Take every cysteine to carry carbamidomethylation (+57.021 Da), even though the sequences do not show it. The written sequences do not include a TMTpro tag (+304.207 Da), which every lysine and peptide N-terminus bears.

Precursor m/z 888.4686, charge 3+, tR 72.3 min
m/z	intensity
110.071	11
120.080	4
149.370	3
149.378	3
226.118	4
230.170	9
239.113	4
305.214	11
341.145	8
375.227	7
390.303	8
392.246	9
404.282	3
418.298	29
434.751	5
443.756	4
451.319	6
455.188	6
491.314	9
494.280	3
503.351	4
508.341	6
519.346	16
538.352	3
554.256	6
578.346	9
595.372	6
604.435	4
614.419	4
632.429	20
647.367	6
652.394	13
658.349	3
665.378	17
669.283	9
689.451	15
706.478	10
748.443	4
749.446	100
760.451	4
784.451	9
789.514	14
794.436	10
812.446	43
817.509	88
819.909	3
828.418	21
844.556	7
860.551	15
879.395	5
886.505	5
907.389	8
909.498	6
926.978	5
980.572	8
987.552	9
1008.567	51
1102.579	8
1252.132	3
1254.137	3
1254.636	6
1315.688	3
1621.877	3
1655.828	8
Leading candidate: SVSSFPVPQDNVDTHPGSGK
Match confidence: 0.99
Not ruled out: none close
PTMs: only the fixed ones | Theoretical neutral mass: 2662.3848 Da | Precursor error: -0.3 ppm | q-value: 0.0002 | Precursor neutral mass: 2662.384 Da
Peak annotations: immonium H at 110.071; immonium F at 120.080; int(PQ) at 226.118; int(TH) at 239.113; intact tag at 305.214; int(PQD) at 341.145; y5^2 at 375.227; b1 at 392.246; y6-H2O^2 at 434.751; y6^2 at 443.756; y1 at 451.319; int(PQDN) at 455.188; b2 at 491.314; y7^2 at 494.280; y2 at 508.341; int(PQDNV) at 554.256; b3 at 578.346; y3 at 595.372; b4-H2O at 647.367; y4 at 652.394; y10^2 at 658.349; b4 at 665.378; int(PQDNVD) at 669.283; y5 at 749.446; a5 at 784.451; b5-H2O at 794.436; b5 at 812.446; y13-NH3^2 at 819.909; y13^2 at 828.418; y6 at 886.505; b6 at 909.498; a7 at 980.572; y7 at 987.552; b7 at 1008.567; y8 at 1102.579; y10 at 1315.688; y13 at 1655.828

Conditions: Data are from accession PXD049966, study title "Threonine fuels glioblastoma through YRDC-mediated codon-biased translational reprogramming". Source organism: Homo sapiens. Experimental condition: strain: GSC456; material: glioblastoma stem cells; health: glioblastoma; fraction: 04. Enzyme: trypsin. Acquisition details: instrument Orbitrap Fusion Lumos, fragmentation HCD.